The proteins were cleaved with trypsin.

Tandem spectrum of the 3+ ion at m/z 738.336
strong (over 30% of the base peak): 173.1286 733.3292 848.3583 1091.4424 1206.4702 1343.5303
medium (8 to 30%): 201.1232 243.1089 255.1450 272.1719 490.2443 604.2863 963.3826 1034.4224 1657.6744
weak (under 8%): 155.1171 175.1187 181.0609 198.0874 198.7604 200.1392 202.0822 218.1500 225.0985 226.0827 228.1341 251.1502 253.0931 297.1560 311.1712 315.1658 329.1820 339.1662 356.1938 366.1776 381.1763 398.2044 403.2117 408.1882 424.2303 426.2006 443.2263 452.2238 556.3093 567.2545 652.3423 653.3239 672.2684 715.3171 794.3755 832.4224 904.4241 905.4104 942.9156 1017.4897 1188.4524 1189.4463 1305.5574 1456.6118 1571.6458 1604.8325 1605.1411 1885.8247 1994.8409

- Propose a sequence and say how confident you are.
  SLQNLSNLHDGADDENSMPR - 0.99

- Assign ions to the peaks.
  y(1) (175.1187), y(2) (272.1719), y(3) (403.2117), y(4) (490.2443), y(5) (604.2863), y(6) (733.3292), y(7) (848.3583), y(8) (963.3826), y(9) (1034.4224), y(10) (1091.4424), y(11) (1206.4702), y(12) (1343.5303), y(12)²⁺ (672.2684), y(13) (1456.6118), y(15) (1657.6744), y(17)²⁺ (942.9156), b(2) (201.1232), b(3) (329.1820), b(4) (443.2263), b(5) (556.3093), y(2)-NH3 (255.1450), y(6)-H2O (715.3171), y(11)-H2O (1188.4524), y(11)-NH3 (1189.4463), b(3)-H2O (311.1712), b(4)-NH3 (426.2006), a(2) (173.1286), internal NL-CO (200.1392), internal SN (202.0822), internal HD-CO (225.0985), internal NL (228.1341), internal QN (243.1089), internal LH (251.1502), internal HD (253.0931), internal NLS-H2O (297.1560), internal NLS (315.1658), internal LQN (356.1938), internal LHD (366.1776), internal SNLH (452.2238)

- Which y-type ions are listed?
  y1, y2, y3, y4, y5, y6, y7, y8, y9, y10, y11, y12, y13, y15 and y17.

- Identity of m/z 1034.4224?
  That peak, m/z 1034.4224, is y(9): the last 9 residues (ADDENSMPR), charge 1+.

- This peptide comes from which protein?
  Uncharacterized protein (A0A3Q0KRF9), residues 201 to 220 (other genes whose proteins hold it: 1).

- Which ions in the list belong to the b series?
  b2, b3, b4 and b5.